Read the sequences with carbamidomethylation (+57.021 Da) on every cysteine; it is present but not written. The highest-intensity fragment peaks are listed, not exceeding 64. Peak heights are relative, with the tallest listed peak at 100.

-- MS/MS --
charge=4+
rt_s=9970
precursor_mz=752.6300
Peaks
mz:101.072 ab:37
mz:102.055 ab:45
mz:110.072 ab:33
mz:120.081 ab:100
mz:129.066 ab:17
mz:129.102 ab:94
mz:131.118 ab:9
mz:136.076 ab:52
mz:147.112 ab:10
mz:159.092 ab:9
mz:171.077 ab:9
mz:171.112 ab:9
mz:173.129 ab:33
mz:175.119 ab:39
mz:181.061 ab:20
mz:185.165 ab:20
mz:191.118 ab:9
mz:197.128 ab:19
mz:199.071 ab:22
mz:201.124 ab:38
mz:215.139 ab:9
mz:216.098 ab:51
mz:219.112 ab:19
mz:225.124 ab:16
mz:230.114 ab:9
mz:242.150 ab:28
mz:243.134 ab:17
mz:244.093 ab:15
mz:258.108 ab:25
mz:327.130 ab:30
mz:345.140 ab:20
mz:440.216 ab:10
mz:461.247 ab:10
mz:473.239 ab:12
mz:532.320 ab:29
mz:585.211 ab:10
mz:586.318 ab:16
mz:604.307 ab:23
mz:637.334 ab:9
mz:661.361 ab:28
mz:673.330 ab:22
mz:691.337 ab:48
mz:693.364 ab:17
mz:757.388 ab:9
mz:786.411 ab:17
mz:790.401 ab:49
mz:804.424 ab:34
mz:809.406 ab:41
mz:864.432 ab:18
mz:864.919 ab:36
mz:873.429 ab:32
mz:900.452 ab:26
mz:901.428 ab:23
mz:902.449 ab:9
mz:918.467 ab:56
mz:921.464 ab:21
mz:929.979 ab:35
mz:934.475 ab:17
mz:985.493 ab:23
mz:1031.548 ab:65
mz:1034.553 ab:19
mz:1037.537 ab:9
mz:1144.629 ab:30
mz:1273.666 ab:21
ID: FAKDAASLESQLQDTQELLQEETRQK isolated at M+1
Probability correct: 85%
PTMs: none
Chemical formula: C127H208N36O48
Intensity explained: 77%
From protein: Myosin-10 (MYH10, P35580)
Position in protein: 1306-1331
Organism: Homo sapiens
Order taken from the database: F1-A2, K3-A6, E9-Q11, D14-Q16, T23-Q25
Peak annotations: immonium Q = 101.072; immonium E = 102.055; immonium F = 120.081; y1-H2O = 129.102; y1 = 147.112; int. SL-CO = 173.129; a2 = 191.118; int. SL = 201.124; int. LE-CO = 215.139; int. SQ = 216.098; b2 = 219.112; int. LE-H2O = 225.124; int. TQ = 230.114; int. QL = 242.150; int. LE = 243.134; int. QD = 244.093; int. QE = 258.108; int. ESQ-H2O = 327.130; int. ESQ = 345.140; y4 = 532.320; b6 = 604.307; y10(2+) = 637.334; y5 = 661.361; b7-H2O = 673.330; b7 = 691.337; b8-H2O = 786.411; y6 = 790.401; b8 = 804.424; y13(2+) = 809.406; y14-H2O(2+) = 864.432; y14-NH3(2+) = 864.919; y14(2+) = 873.429; y7-H2O = 900.452; y7-NH3 = 901.428; y7 = 918.467; y15-NH3(2+) = 921.464; y15(2+) = 929.979; y16-NH3(2+) = 985.493; y8 = 1031.548; y9 = 1144.629; y10 = 1273.666

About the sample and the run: Sample species: Homo sapiens. Conditions of this sample: material: primary fibroblasts; treatment: untreated control; extract: nuclear protein fraction; method: LC-MS/MS Q Exactive, data-dependent, label-free. The protein sample was treated with trypsin for digestion. Peptides were fragmented with HCD.